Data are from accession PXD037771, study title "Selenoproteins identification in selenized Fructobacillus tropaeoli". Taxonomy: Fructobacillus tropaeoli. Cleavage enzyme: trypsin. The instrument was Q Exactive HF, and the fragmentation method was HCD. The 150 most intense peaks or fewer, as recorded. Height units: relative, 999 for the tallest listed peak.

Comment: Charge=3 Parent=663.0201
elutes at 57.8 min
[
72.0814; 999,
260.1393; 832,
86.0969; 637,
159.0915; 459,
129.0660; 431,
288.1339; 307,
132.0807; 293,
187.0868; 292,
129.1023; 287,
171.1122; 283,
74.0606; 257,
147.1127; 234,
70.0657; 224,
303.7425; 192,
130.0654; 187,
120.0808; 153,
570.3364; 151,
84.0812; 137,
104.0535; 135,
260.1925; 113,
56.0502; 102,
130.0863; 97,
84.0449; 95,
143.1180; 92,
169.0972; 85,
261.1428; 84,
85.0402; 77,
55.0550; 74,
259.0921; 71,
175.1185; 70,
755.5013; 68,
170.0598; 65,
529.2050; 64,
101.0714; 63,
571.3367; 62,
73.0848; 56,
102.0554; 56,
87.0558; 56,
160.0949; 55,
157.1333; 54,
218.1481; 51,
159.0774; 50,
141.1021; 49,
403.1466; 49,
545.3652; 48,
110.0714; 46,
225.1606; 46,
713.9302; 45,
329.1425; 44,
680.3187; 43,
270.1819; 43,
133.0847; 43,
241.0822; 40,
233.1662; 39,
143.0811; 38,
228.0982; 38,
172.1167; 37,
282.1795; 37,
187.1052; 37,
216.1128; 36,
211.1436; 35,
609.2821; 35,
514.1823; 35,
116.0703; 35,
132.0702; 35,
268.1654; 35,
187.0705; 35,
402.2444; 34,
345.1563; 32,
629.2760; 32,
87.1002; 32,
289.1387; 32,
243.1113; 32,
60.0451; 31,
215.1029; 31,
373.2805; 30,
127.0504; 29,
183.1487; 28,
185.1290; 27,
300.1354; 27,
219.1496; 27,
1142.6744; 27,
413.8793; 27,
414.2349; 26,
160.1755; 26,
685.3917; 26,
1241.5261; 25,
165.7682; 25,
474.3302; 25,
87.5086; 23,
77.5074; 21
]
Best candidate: TWGSEEEVKADPIATLLK
Match confidence: 0.90
Modifications: none | Monoisotopic mass: 1986.0310 Da | Share of listed intensity explained: 57% | Bonds covered: 7 of 17 | Protein match: Arginine--tRNA ligase (argS, A0ABM9MSD0) | Taxon: Fructobacillus tropaeoli | Observed mass: 1986.038 Da | Order not fixed by the main ion series: T1-W2, S4-D11, P12-I13
Assignments:
  147.1127 y1
  74.0606 y1²⁺
  373.2805 y3
  474.3302 y4
  545.3652 y5
  755.5013 y7
  288.1339 b2
  345.1563 b3
  129.1023 y1-H2O
  130.0863 y1-NH3
  260.1393 a2
  157.1333 int. IA-CO
  159.0774 int. AD-CO
  183.1487 int. PI-CO
  185.1290 int. IA
  187.0705 int. AD
  211.1436 int. PI
  241.0822 int. EE-H2O
  259.0921 int. EE
  282.1795 int. PIA
  403.1466 int. GSEE
  414.2349 int. VKAD
  60.0451 Imm-S
  70.0657 Imm-P
  72.0814 Imm-V
  84.0449 Imm-E-H2O
  84.0812 Imm-K-NH3
  86.0969 Imm-L/I
  102.0554 Imm-E
  159.0915 Imm-W
  73.0848 Imm-V isotope
  87.1002 Imm-L/I isotope
  160.0949 Imm-W isotope
  261.1428 a2 isotope
  289.1387 b2 isotope